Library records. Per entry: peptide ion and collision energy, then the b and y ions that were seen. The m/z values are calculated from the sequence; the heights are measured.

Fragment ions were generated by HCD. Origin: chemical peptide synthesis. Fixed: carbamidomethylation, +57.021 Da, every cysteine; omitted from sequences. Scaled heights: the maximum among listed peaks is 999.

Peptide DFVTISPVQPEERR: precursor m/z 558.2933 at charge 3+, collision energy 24
263.103	280	b2
331.220	10	y2
362.171	70	b3
463.219	40	b4
505.773	90	y8^2
549.289	340	y9^2
605.831	300	y10^2
656.354	999	y11^2
705.889	509	y12^2

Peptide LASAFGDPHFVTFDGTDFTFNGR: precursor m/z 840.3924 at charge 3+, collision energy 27
185.128	440	b2
272.160	210	b3
343.198	140	b4
493.252	160	y4
594.299	200	y5
741.368	320	y6
856.395	160	y7
929.431	999	y16^2
1014.464	440	y9
1015.456	320	y18^2
1088.990	470	y19^2
1124.508	180	y20^2
1129.491	230	y10
1168.024	490	y21^2
1203.543	150	y22^2
1377.607	220	y12
1476.675	120	y13

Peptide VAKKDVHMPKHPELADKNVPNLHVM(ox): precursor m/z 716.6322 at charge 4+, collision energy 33
166.053	250	y1
171.113	50	b2
265.122	160	y2
299.208	20	b3
363.684	190	y6^2
389.732	100	b7^2
402.181	180	y3
413.218	40	y7^2
427.303	30	b4
455.252	160	b8^2
499.938	30	b13^3
515.265	40	y4
542.330	110	b5
561.312	190	b15^3
567.826	50	b10^2
599.654	50	b16^3
629.308	60	y5
636.356	150	b11^2
641.398	30	b6
642.352	130	b17^3
680.367	320	b18^3
683.861	50	y12^2
684.882	80	b12^2
696.024	30	y18^3
713.389	160	b19^3
726.360	999	y6
749.403	60	b13^2
774.733	40	y20^3
778.457	90	b7
796.909	170	y14^2
805.945	60	b14^2
813.075	40	y21^3
821.449	50	b22^3
825.429	100	y7
841.464	100	b15^2
855.774	80	y22^3
865.438	40	y15^2
867.136	50	b23^3
898.472	50	y23^3
898.977	180	b16^2
900.159	50	b24^3
909.497	260	b8
939.472	110	y8
963.025	150	b17^2
978.012	110	y17^2
1020.046	50	b18^2
1043.532	40	y18^2
1069.581	50	b19^2
1134.645	50	b10
1271.704	50	b11

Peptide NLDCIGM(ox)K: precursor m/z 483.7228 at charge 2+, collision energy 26
147.113	40	y1
228.134	260	b2
294.148	40	y2
312.646	10	y5^2
343.161	50	b3
351.170	230	y3
426.701	90	y7^2
464.254	80	y4
503.192	20	b4
624.284	230	y5
739.311	999	y6
852.395	50	y7

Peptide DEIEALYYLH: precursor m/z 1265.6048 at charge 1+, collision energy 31
156.077	799	y1
245.077	240	b2
269.161	390	y2
358.161	280	b3
432.224	420	y3
487.203	340	b4
558.241	999	b5
595.287	390	y4
671.325	619	b6
708.372	110	y5
779.409	80	y6
834.388	410	b7
908.451	30	y7
997.451	130	b8

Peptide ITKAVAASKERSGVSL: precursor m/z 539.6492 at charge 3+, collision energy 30
132.102	160	y1
215.139	230	b2
219.134	270	y2
328.211	10	b7^2
343.234	30	b3
414.271	60	b4
438.251	40	y8^2
462.256	20	y5
481.767	50	y9^2
513.340	40	b5
517.285	40	y10^2
552.804	100	y11^2
578.346	20	b11^2
584.377	30	b6
602.338	160	y12^2
618.357	50	y6
637.857	559	y13^2
650.373	40	b13^2
655.414	40	b7
699.907	180	b14^2
701.904	999	y14^2
742.446	20	b8
743.423	210	b15^2
747.400	140	y7
752.428	809	y15^2
875.495	50	y8
962.527	70	y9
1033.564	40	y10
1104.601	50	y11
1203.669	20	y12
1274.706	20	y13

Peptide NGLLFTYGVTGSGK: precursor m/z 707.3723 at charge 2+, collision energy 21
172.072	130	b2
204.134	30	y2
285.156	999	b3
291.166	20	y3
348.188	70	y4
398.240	460	b4
449.235	120	y5
508.756	20	y10^2
545.308	120	b5
548.304	40	y6
565.298	30	y11^2
605.325	240	y7
621.840	40	y12^2
646.356	70	b6
650.351	20	y13^2
768.389	240	y8
809.419	30	b7
869.436	480	y9
965.509	30	b9
1016.505	929	y10
1066.557	20	b10
1129.589	679	y11
1210.610	10	b12
1242.673	20	y12

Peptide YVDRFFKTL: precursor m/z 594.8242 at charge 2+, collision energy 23
233.150	500	y2
263.139	55	b2
361.245	111	y3
478.753	278	b7^2
529.277	888	b8^2
828.404	333	b6
926.509	166	y7
956.499	999	b7

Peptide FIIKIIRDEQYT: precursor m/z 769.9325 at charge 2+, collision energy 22
261.160	246	b2
283.129	96	y2
374.244	82	b3
411.187	41	y3
502.339	41	b4
540.230	41	y4
583.314	164	y9^2
615.423	164	b5
628.872	506	b10^2
639.856	397	y10^2
696.398	192	y11^2
710.403	999	b11^2
728.507	82	b6
811.358	150	y6
884.608	41	b7
924.442	233	y7
999.635	82	b8
1037.526	287	y8
1128.678	82	b9
1165.621	219	y9
1256.736	96	b10
1278.705	137	y10

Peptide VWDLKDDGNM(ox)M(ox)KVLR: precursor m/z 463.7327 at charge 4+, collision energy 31
175.119	827	y1
286.155	297	b2
288.203	780	y2
387.271	749	y3
401.182	281	b3
405.222	172	y6^2
446.888	437	y11^3
484.583	468	y12^3
490.754	484	y8^2
515.366	578	y4
522.925	718	y13^3
548.268	343	y9^2
584.952	937	y14^3
605.781	999	y10^2
662.402	203	y5
669.829	874	y11^2
726.371	562	y12^2
783.884	328	y13^2

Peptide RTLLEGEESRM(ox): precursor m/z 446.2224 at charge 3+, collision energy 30
166.053	70	y1
205.097	10	y3^2
242.666	20	b4^2
258.156	80	b2
269.618	10	y4^2
307.187	50	b5^2
322.154	70	y2
362.650	10	y6^2
371.240	879	b3
409.186	470	y3
484.324	999	b4
538.229	629	y4
613.367	450	b5
667.272	100	y5
670.388	350	b6
724.293	370	y6
799.431	120	b7
853.336	70	y7

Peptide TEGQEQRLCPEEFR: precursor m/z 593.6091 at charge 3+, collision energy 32
175.119	30	y1
231.098	140	b2
288.119	10	b3
322.187	90	y2
339.166	30	y5^2
451.230	30	y3
553.774	30	y8^2
617.803	110	y9^2
677.325	150	y5
682.325	130	y10^2
746.354	80	y11^2
774.865	999	y12^2
837.356	30	y6
839.386	120	y13^2
950.440	20	y7